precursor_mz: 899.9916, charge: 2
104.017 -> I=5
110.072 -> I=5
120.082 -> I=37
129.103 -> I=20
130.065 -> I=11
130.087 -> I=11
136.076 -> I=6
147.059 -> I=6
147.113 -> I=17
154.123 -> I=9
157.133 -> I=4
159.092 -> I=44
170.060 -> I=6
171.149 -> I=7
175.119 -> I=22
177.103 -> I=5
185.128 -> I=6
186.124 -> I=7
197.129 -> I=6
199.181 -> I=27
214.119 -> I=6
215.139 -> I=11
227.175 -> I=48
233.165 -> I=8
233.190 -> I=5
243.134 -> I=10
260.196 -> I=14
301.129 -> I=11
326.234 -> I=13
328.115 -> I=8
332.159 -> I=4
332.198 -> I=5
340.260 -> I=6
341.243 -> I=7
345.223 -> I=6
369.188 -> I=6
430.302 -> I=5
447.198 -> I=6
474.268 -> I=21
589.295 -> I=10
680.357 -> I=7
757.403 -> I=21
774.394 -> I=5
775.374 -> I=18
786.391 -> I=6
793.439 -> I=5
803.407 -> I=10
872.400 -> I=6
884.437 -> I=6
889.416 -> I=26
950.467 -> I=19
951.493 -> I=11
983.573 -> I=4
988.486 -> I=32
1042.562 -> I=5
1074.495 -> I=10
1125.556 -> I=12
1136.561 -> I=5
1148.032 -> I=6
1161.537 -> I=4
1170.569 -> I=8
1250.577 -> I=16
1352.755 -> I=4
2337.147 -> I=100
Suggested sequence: WPYALNALLPDDIAVK
Conf.: fairly confident, 90%
Elemental formula: C86H131N19O23 | Backbone bonds with an ion: 5 of 15 | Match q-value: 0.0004 | Taxon: Bacillus subtilis
Fragment annotation: 159.092 is W immonium; 757.403 is y7; 129.103 is y1-18; 147.113 is y1; 130.087 is y1-17; 447.198 is b3; 136.076 is Y immonium; 430.302 is y4; 1042.562 is b9; 983.573 is y9; 1352.755 is y13

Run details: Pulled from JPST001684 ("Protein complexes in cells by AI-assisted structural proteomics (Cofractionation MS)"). The sample derives from Bacillus subtilis subsp. subtilis str. 168. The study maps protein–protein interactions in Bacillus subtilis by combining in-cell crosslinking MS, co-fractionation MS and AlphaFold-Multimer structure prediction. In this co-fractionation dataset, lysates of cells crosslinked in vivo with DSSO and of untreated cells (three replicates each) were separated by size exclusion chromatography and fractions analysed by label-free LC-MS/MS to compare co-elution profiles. Digestion was done with trypsin. Measurements were performed with Q Exactive as the instrument.